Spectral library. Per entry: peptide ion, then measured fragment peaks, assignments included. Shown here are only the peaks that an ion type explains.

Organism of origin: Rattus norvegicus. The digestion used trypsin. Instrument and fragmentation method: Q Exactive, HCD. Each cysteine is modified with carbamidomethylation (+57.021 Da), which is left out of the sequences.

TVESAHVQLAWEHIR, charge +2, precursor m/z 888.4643
173.128 46 a2
175.119 56 y1
201.123 26 b2
425.264 33 y3
470.223 28 b5-H2O
597.291 19 a6
625.288 45 b6
644.851 19 y10^2
724.356 44 b7
740.378 38 y5
788.396 21 y13^2
811.414 26 y6
852.414 33 b8
924.489 43 y7
1036.543 22 b10
1052.557 100 y8
1151.624 67 y9
1288.674 38 y10
Reliability: confident